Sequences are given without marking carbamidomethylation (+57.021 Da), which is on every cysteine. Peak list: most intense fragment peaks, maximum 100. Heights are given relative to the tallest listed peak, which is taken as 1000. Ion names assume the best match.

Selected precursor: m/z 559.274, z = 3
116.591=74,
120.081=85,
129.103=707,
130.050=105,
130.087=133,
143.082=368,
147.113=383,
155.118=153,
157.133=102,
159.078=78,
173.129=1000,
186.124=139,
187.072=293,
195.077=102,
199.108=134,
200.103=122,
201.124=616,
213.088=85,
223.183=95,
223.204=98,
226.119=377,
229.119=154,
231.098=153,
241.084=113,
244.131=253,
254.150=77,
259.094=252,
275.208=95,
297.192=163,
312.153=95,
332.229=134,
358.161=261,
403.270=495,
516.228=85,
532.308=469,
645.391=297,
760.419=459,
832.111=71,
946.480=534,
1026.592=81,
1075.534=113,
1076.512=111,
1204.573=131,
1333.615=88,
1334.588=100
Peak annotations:
mz,ion
129.103,y1-H2O
130.087,y1-NH3
143.082,b2
147.113,y1
159.078,int EG-CO
173.129,int TV-CO
186.124,int GK
187.072,int EG
201.124,int TV
226.119,b3-H2O
229.119,int VE
231.098,int EE-CO
241.084,int EE-H2O
244.131,b3
259.094,int EE
275.208,y2
332.229,y3
358.161,int VEE
403.270,y4
532.308,y5
645.391,y6
760.419,y7
946.480,y9
1075.534,y10
1204.573,y11
1333.615,y12
Likeliest peptide: AATVEEEGEDLEAGKK (confidence 99%)
Share of listed intensity explained: 81%
Bonds covered: 13 of 15
Source protein: Uncharacterized protein (SMACR_01642, A0A8S9A276)
Location: 284-299
Protein's organism: Sordaria macrospora
Neutral mass: 1674.800 Da
Order not fixed by the main ion series: G8-E9

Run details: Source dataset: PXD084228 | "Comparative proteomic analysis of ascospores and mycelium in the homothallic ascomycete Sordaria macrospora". Material from Sordaria macrospora was analysed. The peptides come from proteins digested with trypsin. Acquired on Q Exactive HF with HCD.